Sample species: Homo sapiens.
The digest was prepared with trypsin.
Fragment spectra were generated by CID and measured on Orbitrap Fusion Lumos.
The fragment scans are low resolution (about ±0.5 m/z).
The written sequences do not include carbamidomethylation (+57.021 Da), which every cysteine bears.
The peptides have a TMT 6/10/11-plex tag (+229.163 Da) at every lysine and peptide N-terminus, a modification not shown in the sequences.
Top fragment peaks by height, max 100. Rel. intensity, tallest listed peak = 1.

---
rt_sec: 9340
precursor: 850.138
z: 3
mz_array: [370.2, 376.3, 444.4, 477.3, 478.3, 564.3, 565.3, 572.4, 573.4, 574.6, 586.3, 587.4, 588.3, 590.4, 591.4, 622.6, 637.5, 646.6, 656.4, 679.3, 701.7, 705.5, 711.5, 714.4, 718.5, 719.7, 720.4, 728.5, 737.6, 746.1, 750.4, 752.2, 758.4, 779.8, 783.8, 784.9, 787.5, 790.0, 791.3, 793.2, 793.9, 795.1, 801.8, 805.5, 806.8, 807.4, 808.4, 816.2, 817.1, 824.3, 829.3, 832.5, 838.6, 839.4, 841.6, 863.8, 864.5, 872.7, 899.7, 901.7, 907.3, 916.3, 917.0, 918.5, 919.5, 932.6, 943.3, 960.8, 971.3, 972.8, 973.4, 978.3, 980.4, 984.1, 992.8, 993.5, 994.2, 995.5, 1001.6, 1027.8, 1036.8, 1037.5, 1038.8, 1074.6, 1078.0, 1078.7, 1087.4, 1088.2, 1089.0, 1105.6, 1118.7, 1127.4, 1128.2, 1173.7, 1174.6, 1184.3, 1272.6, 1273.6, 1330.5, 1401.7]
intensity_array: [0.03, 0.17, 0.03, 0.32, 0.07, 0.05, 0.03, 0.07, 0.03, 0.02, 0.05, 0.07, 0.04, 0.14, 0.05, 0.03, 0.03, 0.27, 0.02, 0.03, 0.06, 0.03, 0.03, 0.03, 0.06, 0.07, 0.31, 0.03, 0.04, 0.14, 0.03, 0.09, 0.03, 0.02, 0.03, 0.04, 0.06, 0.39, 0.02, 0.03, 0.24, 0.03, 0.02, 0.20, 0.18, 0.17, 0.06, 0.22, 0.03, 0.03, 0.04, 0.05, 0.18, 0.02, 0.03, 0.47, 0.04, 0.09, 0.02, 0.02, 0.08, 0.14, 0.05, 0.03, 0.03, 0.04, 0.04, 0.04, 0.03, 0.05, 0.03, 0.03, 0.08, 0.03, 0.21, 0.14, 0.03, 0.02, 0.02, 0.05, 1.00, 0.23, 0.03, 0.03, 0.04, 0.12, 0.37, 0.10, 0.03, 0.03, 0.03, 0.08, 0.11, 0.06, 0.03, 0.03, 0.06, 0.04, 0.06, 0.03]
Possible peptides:
1) VN[Deamidated]QWTTNVVEQTLSQLTK (fairly confident)
2) VNQ[Deamidated]WTTNVVEQTLSQLTK (doubtful)
The peaks do not settle the modification site.
Mods: deamidation on N2
Formula: C107[13C]8H188N26[15N]2O36
Calculated monoisotopic mass: 2547.3950 Da
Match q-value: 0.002
From protein: Dynein light chain Tctex-type 1 (DYNLT1, P63172)
Location: 39-56
Neutral mass: 2547.392 Da
Order not shown by the fragments: V1-N2, Q3-W4, T5-N7, Q11-T12
Annotation, assuming the first: b16^2+ = 1036.8 | b13-H2O^2+ = 863.8 | b17^2+ = 1087.4 | y2 = 477.3 | b12^2+ = 816.2 | y5 = 805.5 | y1 = 376.3 | b12-H2O^2+ or b12-NH3^2+ = 807.4 | b14^2+ = 916.3 | y3 = 590.4 | b13^2+ = 872.7 | b15^2+ or y15-H2O^2+ = 980.4 | y2 isotope = 478.3 | y4 = 718.5 | b9 = 1272.6 | y5-H2O = 787.5 | b8 = 1173.7 | y3 isotope = 591.4 | b9 isotope = 1273.6 | y6 = 918.5 | b10 = 1401.7 | b4 = 758.4 | b2 = 444.4 | b8 isotope = 1174.6 | b7 = 1074.6